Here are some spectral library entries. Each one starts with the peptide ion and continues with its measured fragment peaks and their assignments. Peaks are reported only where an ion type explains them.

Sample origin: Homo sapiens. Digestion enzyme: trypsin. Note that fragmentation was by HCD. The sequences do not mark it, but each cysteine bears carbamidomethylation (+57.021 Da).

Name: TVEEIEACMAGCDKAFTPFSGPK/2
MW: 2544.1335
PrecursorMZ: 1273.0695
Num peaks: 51
120.081 4 Imm-F
129.102 5 y1-H2O
173.128 23 a2
201.123 16 b2
244.164 21 y2
259.092 17 int(EE)
301.184 21 y3
330.166 14 b3
354.164 5 int(EEI-H2O)
372.175 14 int(EEI)
388.217 23 y4
431.213 4 a4
441.197 4 b4-H2O
459.207 51 b4
535.286 4 y5
554.282 15 b5-H2O
572.292 18 b5
632.339 100 y6
683.325 11 b6-H2O
701.333 14 b6
733.388 34 y7
754.364 12 b7-H2O
772.380 13 b7
880.456 23 y8
887.393 7 y16++
922.906 18 y17++
923.411 23 y17++ iso1
951.489 25 y9
987.433 7 y18++
1043.969 5 y19++
1045.443 5 b9-H2O
1061.579 4 y10-H2O
1063.439 4 b9
1079.583 18 y10
1108.483 4 y20++
1173.009 12 y21++
1173.512 21 y21++ iso1
1194.608 6 y11
1264.073 17 precursor-H2O++
1354.640 12 y12
1411.667 46 y13
1482.695 42 y14
1613.737 18 y15
1614.730 24 y15 iso1
1773.752 13 y16
1812.733 5 b16
1844.810 7 y17
1913.790 6 b17
1914.788 13 b17 iso1
1973.843 12 y18
1974.846 17 y18 iso1
Match confidence: near certain, 99%